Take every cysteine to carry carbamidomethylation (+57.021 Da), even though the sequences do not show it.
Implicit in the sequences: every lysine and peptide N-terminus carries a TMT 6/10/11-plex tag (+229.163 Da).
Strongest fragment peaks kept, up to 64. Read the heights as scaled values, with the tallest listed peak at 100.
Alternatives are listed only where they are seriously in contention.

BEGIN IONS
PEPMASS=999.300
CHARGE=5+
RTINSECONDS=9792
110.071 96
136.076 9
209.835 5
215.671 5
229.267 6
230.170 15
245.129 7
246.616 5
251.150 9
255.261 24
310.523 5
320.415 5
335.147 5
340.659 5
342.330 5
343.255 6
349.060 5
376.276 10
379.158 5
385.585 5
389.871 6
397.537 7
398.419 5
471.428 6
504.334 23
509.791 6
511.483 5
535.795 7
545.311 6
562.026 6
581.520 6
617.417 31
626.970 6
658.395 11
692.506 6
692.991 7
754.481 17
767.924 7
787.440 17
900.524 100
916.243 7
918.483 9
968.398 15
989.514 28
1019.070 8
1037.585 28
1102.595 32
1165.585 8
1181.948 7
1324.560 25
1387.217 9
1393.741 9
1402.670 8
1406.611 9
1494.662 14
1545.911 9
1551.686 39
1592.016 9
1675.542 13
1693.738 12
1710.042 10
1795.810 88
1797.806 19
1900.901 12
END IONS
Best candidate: DSILEMALHVNDHDEMIIHADAEHLELGCASNSEIVHLQK
Probability: 0.90
Could also be: none close
PTMs: only the fixed ones
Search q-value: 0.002
Neutral mass: 4991.464 Da
Assigned peaks: imm. H 110.071 | whole tag 230.170 | y_1 376.276 | y_2 504.334 | b_3 545.311 | y_3 617.417 | b_4 658.395 | y_4 754.481 | b_5 787.440 | b_6 918.483 | b_7 989.514 | b_8 1102.595 | y_35+++ 1402.670

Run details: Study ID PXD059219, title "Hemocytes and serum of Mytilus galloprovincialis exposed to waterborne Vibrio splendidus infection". Species: Mytilus galloprovincialis. Cleaved with trypsin. Source instrument: LTQ Orbitrap Elite.